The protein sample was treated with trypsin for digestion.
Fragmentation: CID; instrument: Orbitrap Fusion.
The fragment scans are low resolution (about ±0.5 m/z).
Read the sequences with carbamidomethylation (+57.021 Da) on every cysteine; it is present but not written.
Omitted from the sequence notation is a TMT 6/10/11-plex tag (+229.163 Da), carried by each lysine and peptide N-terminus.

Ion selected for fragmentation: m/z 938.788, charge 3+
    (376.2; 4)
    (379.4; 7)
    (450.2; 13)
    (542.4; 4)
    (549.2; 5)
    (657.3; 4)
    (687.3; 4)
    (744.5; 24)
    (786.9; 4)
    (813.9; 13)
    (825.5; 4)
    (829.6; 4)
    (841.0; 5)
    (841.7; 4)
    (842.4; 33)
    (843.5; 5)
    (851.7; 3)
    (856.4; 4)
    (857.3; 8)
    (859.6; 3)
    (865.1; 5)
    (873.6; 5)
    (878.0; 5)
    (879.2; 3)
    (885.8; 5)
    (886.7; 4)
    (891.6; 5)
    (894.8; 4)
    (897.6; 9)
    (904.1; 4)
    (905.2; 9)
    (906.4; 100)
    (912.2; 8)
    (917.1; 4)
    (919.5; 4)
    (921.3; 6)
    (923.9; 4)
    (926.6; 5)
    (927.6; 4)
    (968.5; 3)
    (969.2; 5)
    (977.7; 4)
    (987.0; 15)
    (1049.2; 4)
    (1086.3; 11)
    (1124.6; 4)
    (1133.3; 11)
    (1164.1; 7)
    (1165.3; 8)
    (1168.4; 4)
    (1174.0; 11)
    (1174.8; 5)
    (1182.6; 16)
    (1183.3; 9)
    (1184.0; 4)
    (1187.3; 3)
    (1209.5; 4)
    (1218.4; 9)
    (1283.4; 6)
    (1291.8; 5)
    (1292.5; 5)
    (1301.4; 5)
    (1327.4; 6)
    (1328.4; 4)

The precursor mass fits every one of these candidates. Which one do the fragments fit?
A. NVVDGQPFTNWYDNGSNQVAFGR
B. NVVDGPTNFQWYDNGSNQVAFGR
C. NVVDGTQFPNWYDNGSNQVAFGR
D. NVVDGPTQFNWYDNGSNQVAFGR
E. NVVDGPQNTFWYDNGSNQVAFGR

Final answer: A, NVVDGQPFTNWYDNGSNQVAFGR.

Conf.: very strong, 99%
Peak annotations: b6 = 842.4; b11++ = 744.5; b19++ = 1182.6; y17++ = 987.0; y4 = 450.2; b8 = 1086.3; b18++ = 1133.3; b19-H2O++ = 1174.0; b20++ = 1218.4; y12 = 1327.4; b7-H2O = 921.3; y5 = 549.2; b6 isotope = 843.5; y12 isotope = 1328.4; b3 = 542.4; b4 = 657.3